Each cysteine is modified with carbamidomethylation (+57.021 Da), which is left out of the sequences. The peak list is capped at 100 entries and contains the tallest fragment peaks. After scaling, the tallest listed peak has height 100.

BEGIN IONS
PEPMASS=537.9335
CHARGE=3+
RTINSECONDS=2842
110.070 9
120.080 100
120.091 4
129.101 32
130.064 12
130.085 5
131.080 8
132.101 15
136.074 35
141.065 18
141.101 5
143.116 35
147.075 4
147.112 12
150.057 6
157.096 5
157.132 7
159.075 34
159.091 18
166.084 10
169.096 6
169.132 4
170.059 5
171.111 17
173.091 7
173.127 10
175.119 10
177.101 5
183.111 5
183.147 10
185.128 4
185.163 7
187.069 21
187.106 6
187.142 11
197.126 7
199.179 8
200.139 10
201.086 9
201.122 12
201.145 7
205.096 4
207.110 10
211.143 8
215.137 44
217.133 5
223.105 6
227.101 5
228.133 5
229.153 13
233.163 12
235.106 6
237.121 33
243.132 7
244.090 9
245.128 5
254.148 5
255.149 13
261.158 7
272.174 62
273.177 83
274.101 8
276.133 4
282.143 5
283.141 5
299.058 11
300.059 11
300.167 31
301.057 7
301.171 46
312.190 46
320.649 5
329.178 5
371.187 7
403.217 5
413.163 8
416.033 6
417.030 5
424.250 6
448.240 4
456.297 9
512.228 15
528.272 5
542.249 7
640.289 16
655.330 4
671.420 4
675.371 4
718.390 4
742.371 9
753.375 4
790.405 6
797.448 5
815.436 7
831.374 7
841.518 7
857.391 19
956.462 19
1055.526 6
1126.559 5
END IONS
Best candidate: GEGIEAVVDSIEEHK (probable, 90%)
Molecular formula: C68H110N18O27
Theoretical neutral mass: 1610.7788 Da
Error: -0.1 ppm
Bonds covered: 11 of 14
Precursor neutral mass: 1610.779 Da
Residues the ladder does not order: G1-E2, I4-E5, E13-H14
Peak identities:
159.075  a2
129.101  y1-H2O
187.069  b2
956.462  y8
857.391  y7
147.112  y1
207.110  y3 2+
244.090  b3
742.371  y6
110.070  H immonium
542.249  y4
1055.526  y9
1126.559  y10
130.085  y1-NH3
528.272  y9 2+
655.330  y5

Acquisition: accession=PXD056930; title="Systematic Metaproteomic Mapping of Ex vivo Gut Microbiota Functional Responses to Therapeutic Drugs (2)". Cleavage enzyme: trypsin. The instrument in this experiment was Orbitrap Exploris 480; ions were fragmented by HCD.